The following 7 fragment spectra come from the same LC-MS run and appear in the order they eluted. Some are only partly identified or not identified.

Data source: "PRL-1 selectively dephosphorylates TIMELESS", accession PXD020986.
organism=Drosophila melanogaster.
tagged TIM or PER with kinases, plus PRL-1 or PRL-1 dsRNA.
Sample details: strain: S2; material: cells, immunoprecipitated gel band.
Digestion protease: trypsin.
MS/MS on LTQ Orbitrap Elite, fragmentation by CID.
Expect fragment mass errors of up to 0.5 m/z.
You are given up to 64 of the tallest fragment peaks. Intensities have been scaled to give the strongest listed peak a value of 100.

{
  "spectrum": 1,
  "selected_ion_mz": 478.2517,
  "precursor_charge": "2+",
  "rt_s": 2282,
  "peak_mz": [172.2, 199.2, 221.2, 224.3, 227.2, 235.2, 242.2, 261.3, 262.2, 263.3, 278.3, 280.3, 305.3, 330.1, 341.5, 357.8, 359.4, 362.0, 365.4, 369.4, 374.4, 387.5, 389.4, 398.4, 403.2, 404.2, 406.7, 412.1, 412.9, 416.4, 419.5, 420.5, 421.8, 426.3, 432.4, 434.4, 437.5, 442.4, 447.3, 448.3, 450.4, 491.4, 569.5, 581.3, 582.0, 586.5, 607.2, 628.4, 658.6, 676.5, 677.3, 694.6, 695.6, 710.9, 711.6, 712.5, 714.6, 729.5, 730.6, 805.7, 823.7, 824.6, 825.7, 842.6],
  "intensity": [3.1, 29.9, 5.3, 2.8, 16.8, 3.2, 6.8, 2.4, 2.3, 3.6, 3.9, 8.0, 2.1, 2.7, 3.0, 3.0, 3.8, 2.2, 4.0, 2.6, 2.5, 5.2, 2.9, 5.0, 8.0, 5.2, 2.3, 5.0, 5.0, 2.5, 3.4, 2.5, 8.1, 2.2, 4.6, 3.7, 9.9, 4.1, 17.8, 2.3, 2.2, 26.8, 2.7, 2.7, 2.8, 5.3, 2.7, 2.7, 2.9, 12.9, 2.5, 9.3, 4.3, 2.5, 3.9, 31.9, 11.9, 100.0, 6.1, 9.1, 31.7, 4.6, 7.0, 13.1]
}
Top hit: no peptide assigned
Neutral mass: 954.489 Da

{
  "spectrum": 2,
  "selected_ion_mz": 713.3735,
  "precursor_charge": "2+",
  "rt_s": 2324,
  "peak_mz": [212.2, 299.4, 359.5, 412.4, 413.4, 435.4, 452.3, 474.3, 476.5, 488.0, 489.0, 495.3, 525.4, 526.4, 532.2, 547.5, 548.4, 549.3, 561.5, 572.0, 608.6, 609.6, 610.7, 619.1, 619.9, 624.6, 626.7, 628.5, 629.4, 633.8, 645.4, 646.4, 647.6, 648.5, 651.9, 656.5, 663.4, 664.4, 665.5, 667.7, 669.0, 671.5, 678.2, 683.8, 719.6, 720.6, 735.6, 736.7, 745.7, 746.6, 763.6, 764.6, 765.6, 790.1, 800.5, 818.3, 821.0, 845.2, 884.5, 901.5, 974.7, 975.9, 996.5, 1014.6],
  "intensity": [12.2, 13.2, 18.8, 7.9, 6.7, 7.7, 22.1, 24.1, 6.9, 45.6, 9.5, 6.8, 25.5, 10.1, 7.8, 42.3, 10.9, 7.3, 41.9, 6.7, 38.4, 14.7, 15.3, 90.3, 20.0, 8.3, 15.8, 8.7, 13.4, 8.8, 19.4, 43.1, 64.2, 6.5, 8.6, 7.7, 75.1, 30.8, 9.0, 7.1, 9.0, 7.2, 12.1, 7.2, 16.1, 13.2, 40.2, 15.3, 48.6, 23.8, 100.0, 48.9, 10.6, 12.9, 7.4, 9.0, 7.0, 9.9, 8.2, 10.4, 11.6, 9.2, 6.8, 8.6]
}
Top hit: no confident match
Neutral mass: 1424.732 Da

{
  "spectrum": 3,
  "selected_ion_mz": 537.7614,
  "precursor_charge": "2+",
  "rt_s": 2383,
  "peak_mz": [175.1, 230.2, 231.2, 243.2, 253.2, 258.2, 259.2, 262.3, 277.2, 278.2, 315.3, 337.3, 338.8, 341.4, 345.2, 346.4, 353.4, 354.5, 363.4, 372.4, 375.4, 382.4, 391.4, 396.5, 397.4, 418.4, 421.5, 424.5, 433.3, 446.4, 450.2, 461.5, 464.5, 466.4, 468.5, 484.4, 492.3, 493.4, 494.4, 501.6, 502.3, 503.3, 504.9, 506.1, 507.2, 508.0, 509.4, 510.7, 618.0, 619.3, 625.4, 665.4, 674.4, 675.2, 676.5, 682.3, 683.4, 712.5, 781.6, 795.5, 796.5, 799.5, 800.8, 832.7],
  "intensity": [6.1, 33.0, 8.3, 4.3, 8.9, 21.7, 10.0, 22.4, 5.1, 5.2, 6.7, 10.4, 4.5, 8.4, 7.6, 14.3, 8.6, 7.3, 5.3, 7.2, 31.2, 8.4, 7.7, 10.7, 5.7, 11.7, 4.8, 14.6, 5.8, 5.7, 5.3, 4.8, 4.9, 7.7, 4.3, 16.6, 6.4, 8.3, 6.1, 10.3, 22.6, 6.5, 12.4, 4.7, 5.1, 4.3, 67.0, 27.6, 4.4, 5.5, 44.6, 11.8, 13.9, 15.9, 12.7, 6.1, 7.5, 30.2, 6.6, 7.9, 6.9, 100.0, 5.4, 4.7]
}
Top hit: QFSSSYLSR
Probability: 90%
Monoisotopic mass: 1073.5142 Da; Neutral mass: 1073.508 Da
What each peak is: b2-H2O at 258.2, y2 at 262.3, b3-H2O at 345.2, b3-NH3 at 346.4, b3 at 363.4, y3 at 375.4, b4-NH3 at 433.3, a5 at 509.4, y5 at 625.4, b6-NH3 at 683.4, y6 at 712.5, b7-H2O at 795.5, y7 at 799.5

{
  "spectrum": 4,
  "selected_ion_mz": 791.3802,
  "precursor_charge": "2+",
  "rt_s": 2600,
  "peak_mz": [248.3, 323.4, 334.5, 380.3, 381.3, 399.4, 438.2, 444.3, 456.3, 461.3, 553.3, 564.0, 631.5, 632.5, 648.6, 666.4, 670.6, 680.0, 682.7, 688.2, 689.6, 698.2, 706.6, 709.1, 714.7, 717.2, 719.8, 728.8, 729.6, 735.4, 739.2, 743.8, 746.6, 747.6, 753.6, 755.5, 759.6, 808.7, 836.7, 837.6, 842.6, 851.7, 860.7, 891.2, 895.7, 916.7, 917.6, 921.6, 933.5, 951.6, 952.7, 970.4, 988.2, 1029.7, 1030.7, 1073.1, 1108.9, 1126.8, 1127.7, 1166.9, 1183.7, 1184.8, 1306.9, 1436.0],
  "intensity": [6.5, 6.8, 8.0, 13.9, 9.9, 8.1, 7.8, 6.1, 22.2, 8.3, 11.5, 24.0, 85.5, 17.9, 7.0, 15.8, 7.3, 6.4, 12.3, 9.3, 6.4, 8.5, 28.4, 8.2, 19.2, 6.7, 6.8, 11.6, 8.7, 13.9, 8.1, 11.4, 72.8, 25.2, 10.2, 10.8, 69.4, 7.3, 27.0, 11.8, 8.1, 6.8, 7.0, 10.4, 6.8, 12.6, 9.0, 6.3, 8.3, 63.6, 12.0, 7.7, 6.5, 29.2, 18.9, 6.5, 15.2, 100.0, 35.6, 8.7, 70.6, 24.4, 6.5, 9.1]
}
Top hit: not identified
Neutral mass: 1580.746 Da

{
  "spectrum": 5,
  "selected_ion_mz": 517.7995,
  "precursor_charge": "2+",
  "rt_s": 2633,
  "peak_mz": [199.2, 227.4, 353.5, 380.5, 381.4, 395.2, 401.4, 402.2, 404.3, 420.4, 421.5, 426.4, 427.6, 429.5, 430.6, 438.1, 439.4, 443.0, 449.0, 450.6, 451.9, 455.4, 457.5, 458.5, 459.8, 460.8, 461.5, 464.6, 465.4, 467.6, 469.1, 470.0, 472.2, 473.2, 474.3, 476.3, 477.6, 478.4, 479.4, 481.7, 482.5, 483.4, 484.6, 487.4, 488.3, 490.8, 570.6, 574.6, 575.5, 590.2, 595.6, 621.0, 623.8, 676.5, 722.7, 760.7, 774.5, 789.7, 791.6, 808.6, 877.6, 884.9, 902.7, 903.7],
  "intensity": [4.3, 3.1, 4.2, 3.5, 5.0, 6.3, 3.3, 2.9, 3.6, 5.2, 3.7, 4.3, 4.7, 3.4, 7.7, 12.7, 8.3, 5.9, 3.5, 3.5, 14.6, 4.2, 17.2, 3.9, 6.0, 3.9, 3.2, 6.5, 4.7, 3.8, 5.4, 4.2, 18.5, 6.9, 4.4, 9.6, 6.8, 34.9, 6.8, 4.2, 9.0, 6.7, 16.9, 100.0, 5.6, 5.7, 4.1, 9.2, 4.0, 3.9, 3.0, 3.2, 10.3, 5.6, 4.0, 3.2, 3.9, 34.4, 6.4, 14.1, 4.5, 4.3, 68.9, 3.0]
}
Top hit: none found
Neutral mass: 1033.584 Da

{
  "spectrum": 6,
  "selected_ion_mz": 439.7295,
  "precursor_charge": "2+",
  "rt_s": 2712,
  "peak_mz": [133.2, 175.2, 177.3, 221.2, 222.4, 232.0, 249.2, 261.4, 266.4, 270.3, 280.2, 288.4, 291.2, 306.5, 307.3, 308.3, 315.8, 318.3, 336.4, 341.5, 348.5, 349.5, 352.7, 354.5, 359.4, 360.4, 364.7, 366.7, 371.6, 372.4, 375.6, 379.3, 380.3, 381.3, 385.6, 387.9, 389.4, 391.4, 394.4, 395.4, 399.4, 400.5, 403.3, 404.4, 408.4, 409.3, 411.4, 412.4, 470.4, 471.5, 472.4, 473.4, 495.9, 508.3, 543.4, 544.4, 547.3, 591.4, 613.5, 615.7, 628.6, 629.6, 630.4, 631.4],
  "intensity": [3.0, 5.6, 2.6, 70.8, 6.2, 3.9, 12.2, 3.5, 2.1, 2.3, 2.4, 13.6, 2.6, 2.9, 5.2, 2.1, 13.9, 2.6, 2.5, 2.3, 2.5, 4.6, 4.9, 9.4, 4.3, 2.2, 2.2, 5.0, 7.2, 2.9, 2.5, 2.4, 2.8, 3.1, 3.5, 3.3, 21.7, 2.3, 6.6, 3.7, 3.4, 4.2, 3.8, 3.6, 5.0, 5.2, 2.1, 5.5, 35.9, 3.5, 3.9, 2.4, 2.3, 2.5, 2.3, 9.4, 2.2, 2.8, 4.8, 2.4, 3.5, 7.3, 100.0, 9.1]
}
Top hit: unknown
Neutral mass: 877.444 Da

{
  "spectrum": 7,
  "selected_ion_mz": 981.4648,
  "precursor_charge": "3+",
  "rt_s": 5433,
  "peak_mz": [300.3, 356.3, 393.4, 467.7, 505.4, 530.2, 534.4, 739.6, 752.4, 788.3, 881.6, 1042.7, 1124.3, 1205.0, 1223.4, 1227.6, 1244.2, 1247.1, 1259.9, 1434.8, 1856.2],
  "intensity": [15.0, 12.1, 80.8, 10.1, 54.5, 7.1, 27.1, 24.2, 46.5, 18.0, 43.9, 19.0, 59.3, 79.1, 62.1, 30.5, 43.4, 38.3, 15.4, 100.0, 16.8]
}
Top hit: no peptide assigned
Neutral mass: 2941.373 Da